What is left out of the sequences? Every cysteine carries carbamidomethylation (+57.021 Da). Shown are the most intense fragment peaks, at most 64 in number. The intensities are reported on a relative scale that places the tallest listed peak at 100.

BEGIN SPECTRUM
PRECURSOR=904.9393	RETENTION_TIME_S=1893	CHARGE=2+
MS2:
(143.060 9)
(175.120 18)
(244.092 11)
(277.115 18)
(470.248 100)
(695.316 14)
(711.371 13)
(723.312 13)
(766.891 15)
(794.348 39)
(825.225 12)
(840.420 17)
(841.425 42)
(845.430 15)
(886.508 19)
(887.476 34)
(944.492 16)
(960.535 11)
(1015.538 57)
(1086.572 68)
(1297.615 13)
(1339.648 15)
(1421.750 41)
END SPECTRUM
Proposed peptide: GSDQPTHAAVIFDHSAR (90%)
Modified residues: none; Calculated monoisotopic mass: 1807.8602 Da; Mass error: +2.1 ppm; Share of listed intensity explained: 71%; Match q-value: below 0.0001; Source protein: DNA polymerase I (polA, A1B356); Protein positions: 58-74; Neutral mass: 1807.864 Da; Order not shown by the fragments: G1-Q4, P5-H7, I11-D13, H14-A16
Assignments:
| m/z | ion |
|---|---|
| 175.12 | y1 |
| 244.09 | internal-DQ |
| 470.25 | y4 |
| 695.32 | a7 |
| 711.37 | y13++ |
| 723.31 | b7 |
| 766.89 | y14-NH3++ |
| 794.35 | b8 |
| 845.43 | y7 |
| 944.49 | y8 |
| 1015.54 | y9 |
| 1086.57 | y10 |
| 1339.65 | b13 |
| 1421.75 | y13 |

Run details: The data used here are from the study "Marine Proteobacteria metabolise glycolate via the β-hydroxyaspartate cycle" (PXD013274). Sample origin: Paracoccus denitrificans PD1222. Sample details: strain: PD1222; material: cells; time: mid-exponential phase; extract: SDS lysate, tryptic peptides (SP3). The proteins underwent trypsin digestion. The data come from Q Exactive.